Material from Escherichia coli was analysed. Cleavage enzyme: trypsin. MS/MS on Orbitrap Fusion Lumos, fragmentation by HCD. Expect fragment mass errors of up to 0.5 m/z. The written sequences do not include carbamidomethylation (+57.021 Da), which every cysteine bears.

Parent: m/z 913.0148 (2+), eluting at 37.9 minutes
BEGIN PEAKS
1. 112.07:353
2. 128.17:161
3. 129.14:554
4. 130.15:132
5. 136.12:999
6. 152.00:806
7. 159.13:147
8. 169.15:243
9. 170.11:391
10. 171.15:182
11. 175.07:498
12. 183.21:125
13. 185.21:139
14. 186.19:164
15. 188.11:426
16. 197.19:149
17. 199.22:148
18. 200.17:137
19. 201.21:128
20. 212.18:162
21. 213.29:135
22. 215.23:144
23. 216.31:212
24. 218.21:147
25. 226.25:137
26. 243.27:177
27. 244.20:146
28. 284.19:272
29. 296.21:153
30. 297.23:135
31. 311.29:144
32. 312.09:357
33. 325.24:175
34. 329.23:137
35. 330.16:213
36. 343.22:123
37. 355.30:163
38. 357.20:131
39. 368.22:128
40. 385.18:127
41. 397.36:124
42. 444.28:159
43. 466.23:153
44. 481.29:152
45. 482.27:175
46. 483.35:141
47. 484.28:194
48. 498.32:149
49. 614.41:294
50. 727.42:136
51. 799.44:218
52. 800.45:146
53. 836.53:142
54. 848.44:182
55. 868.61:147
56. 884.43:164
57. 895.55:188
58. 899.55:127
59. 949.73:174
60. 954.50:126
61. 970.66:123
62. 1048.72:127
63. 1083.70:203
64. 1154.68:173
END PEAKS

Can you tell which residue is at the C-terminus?
R, arginine.

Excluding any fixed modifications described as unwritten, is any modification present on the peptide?
No, there is none to report.

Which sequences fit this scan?
1) SKLDLNALNELPKVDR | 0.99

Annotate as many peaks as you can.
y1	175.07
a2	188.11
b2-17	199.22
b2	216.31
b3-18	311.29
b3	329.23
b4	444.28
y5	614.41
y6	727.42
y8	970.66
y9	1083.70
y10	1154.68

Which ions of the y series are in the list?
y1, y5, y6, y8, y9 and y10.

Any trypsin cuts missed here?
2 (after K2 and K13).